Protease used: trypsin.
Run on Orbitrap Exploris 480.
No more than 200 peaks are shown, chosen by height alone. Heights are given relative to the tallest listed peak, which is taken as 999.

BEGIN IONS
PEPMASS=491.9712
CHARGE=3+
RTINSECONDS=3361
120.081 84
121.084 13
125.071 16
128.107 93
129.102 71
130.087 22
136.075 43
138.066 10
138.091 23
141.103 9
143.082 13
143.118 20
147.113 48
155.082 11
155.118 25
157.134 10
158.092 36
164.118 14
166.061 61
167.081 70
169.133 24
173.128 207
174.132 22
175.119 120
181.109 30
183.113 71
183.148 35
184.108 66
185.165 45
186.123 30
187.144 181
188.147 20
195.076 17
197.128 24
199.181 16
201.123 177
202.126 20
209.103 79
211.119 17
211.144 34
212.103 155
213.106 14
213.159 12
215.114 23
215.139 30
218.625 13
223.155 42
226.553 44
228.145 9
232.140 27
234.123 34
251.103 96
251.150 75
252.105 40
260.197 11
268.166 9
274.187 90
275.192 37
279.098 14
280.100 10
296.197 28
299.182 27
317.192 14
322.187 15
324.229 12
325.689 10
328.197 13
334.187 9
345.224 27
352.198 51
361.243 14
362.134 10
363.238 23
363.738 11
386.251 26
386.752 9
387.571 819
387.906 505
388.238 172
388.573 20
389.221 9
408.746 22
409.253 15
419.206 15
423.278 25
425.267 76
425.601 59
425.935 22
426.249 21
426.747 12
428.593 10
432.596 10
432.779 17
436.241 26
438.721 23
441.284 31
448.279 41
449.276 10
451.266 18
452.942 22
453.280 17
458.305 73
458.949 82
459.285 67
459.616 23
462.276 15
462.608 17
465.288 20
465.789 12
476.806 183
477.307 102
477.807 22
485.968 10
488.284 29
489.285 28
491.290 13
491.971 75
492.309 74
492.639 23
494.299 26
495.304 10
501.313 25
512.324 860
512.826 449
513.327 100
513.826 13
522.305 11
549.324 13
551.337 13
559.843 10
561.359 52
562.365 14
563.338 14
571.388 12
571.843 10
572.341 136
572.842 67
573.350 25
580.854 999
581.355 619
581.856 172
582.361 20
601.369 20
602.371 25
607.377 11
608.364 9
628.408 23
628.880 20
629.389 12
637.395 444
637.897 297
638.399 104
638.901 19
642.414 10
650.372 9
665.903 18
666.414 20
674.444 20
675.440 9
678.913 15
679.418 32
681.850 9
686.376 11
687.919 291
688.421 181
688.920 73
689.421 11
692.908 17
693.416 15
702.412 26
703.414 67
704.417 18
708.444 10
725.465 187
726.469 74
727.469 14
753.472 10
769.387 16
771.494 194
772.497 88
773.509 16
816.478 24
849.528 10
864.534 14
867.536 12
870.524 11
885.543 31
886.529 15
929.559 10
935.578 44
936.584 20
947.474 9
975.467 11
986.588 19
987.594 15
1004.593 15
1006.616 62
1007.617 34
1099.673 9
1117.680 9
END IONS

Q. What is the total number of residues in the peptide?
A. The peptide has 14 residues.

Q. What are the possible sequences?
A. VTIHAARPGILIGR
Est. probability: 99%
Lower-ranked matches: none in contention

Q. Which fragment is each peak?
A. 175.119 y_1; 232.140 y_2; 345.224 y_3; 458.305 y_4; 571.388 y_5; 628.408 y_6; 725.465 y_7; 363.238 y_7++; 441.284 y_8++; 476.806 y_9++; 512.324 y_10++; 580.854 y_11++; 387.571 y_11+++; 637.395 y_12++; 425.267 y_12+++; 687.919 y_13++; 458.949 y_13+++; 201.123 b_2; 451.266 b_4; 522.305 b_5; 158.092 y_1-NH3; 215.114 y_2-NH3; 328.197 y_3-NH3; 708.444 y_7-NH3; 864.534 y_8-NH3; 432.779 y_8-NH3++; 935.578 y_9-NH3; 1006.616 y_10-NH3; 572.341 y_11-NH3++; 628.880 y_12-NH3++; 678.913 y_13-H2O++; 183.113 b_2-H2O; 296.197 b_3-H2O; 173.128 a_2; 485.968 parent-H2O+++; 491.971 parent+++; 143.082 int AA; 155.082 int PG; 181.109 int HA-CO; 187.144 int TI-CO; 197.128 int TI-H2O; 209.103 int HA; 215.139 int TI; 223.155 int IH-CO; 228.145 int AR; 251.150 int IH; 268.166 int PGI; 299.182 int AAR; 322.187 int IHA; 334.187 int TIH-H2O; 352.198 int TIH; 436.241 int HAAR; 174.132 a_2 M+1; 188.147 int TI-CO M+1; 202.126 b_2 M+1; 363.738 y_7++ M+1; 387.906 y_11+++ M+1; 388.238 y_11+++ M+2; 388.573 y_11+++ M+3; 425.601 y_12+++ M+1; 425.935 y_12+++ M+2; 459.285 y_13+++ M+1; 459.616 y_13+++ M+2; 477.307 y_9++ M+1; 477.807 y_9++ M+2; 492.309 parent+++ M+1; 492.639 parent+++ M+2; 512.826 y_10++ M+1; 513.327 y_10++ M+2; 513.826 y_10++ M+3; 572.842 y_11-NH3++ M+1; 581.355 y_11++ M+1; 581.856 y_11++ M+2; 582.361 y_11++ M+3; 637.897 y_12++ M+1; 638.399 y_12++ M+2; 638.901 y_12++ M+3; 688.421 y_13++ M+1; 688.920 y_13++ M+2; 689.421 y_13++ M+3; 726.469 y_7 M+1; 727.469 y_7 M+2; 936.584 y_9-NH3 M+1; 1007.617 y_10-NH3 M+1